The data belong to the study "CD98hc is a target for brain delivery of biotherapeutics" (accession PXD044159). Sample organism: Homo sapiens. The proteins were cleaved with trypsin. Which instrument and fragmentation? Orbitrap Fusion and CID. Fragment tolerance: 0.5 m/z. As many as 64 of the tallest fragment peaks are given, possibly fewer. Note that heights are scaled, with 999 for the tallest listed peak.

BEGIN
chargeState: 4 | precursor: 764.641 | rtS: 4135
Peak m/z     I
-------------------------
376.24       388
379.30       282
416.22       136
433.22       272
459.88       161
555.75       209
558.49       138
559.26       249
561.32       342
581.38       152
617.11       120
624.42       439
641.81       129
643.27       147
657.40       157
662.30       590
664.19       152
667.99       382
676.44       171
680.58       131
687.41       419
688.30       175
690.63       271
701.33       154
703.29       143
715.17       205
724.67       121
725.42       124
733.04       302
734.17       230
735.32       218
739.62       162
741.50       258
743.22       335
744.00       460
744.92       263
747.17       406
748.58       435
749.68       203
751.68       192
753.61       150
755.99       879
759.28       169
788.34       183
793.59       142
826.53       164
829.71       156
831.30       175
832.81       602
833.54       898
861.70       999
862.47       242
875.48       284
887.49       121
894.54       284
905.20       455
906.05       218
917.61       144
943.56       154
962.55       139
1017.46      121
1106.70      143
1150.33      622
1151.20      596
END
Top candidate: [TMT6plex]-DAPC[Carbamidomethyl]SASSELSGPSTPLHTSSPVQGK[TMT6plex] (90%)
Formula: C123[13C]8H213N33[15N]2O46S
Theoretical neutral mass: 3054.5334 Da
Bonds covered: 11 of 25
Protein: Tensin-2 (TNS2, Q63HR2)
Position in protein: 896-921
Protein's organism: Homo sapiens
Order taken from the database: D1-A6, S7-L10, P13-S14, T15-P16, L17-S20, P22-V23
Annotated peaks: [(861.70, "y15++"), (1150.33, "b21++"), (832.81, "y14++"), (905.20, "y16++"), (376.24, "y1"), (561.32, "y3"), (379.30, "y5++"), (433.22, "y2"), (788.34, "b14++"), (831.30, "b6"), (1106.70, "b20++"), (887.49, "b16++")]